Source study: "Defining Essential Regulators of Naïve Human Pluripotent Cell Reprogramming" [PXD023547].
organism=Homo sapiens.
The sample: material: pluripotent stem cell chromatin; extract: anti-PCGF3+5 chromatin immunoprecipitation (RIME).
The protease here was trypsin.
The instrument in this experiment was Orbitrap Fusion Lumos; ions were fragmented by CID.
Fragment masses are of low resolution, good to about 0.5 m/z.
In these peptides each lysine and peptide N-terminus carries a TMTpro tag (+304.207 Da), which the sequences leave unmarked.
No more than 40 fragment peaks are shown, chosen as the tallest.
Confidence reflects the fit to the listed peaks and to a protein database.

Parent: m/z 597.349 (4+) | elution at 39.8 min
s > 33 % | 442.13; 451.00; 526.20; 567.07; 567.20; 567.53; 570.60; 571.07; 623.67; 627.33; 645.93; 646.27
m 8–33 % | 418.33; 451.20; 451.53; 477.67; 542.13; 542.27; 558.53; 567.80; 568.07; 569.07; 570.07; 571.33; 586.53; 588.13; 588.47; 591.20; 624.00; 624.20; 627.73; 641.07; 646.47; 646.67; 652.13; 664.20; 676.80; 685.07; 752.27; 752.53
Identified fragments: y1 = 451.20; b8++ = 567.20; b9++ = 624.00; b12++ = 752.27
Shortlist: {"DPSQSTNVLGEAKK": "99%"}
Mods: only the fixed ones
Chemical formula: C85[13C]21H179N21[15N]6O33
Bond coverage: 4 of 13
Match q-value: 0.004
Source protein: Immunoglobulin G-binding protein A (spa, P38507)
Measured neutral mass: 2385.367 Da
Peptide ends: one end was not made by the enzyme